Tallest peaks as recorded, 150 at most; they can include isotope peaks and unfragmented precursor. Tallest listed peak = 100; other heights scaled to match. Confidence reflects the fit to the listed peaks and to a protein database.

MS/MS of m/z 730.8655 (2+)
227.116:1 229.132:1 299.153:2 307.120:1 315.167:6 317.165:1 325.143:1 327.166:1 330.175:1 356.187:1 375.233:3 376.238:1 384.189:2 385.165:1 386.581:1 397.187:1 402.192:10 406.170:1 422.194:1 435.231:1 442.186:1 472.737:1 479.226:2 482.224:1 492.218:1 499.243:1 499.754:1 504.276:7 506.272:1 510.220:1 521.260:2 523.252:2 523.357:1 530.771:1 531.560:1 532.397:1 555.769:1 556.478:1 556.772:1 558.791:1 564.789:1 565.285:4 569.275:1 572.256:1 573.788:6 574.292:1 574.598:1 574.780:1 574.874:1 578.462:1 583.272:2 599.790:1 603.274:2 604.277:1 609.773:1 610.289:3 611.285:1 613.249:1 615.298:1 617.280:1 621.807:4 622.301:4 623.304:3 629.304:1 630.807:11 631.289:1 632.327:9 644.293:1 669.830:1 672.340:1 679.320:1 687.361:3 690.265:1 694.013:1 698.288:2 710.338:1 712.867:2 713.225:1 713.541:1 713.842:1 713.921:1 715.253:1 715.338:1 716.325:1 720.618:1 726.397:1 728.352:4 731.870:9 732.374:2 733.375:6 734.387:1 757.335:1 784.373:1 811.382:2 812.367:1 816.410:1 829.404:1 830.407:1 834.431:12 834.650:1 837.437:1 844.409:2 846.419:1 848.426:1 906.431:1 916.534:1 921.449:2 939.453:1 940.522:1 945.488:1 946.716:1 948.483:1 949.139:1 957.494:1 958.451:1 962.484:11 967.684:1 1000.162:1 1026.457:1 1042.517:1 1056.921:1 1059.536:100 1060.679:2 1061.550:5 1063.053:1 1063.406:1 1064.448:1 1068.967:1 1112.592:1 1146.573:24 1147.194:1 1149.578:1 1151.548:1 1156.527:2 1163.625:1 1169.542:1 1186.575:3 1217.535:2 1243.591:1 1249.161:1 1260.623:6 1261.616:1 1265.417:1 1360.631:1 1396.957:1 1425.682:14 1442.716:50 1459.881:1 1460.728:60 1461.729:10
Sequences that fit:
- SLNSPQTTQEVTR (confidence 99%)
Formula: C59H101N19O24
Backbone bonds with an ion: 10 of 12
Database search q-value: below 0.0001
Protein match: ABC transporter domain-containing protein (PDIGIT_LOCUS12746, A0A9W4UP63)
Explained peaks:
| m/z | ion |
|---|---|
| 315.17 | b(3) |
| 327.17 | PQT internal |
| 375.23 | y(3) |
| 376.24 | y(3) isotope |
| 384.19 | b(4)-H2O |
| 385.17 | b(4)-NH3 |
| 402.19 | b(4) |
| 472.74 | y(8)-H2O 2+ |
| 482.22 | b(5)-NH3 |
| 499.24 | b(5) |
| 504.28 | y(4) |
| 521.26 | y(9)-H2O 2+ |
| 564.79 | y(10)-H2O 2+ |
| 565.29 | y(10)-NH3 2+ |
| 573.79 | y(10) 2+ |
| 574.29 | y(10) 2+ isotope |
| 610.29 | b(6)-NH3 |
| 615.30 | y(5)-NH3 |
| 621.81 | y(11)-H2O 2+ |
| 622.30 | y(11)-NH3 2+ |
| 630.81 | y(11) 2+ |
| 632.33 | y(5) |
| 687.36 | y(12) 2+ |
| 710.34 | b(7)-H2O |
| 728.35 | b(7) |
| 733.38 | y(6) |
| 811.38 | b(8)-H2O |
| 812.37 | b(8)-NH3 |
| 816.41 | y(7)-H2O |
| 829.40 | b(8) |
| 830.41 | b(8) isotope |
| 834.43 | y(7) |
| 939.45 | b(9)-H2O |
| 962.48 | y(8) |
| 1042.52 | y(9)-NH3 |
| 1059.54 | y(9) |
| 1146.57 | y(10) |
| 1243.59 | y(11)-NH3 |
| 1260.62 | y(11) |
| 1261.62 | y(11) isotope |
| 1460.73 | precursor |
| 1461.73 | precursor isotope |

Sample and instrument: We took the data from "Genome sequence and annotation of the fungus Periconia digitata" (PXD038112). The sample is from Periconia digitata. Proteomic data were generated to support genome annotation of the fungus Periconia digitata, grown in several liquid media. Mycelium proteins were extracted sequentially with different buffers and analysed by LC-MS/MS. Experimental condition: strain: Y3 (CNCM I-4278); material: mycelium. For digestion, trypsin was used. Source instrument: timsTOF Pro.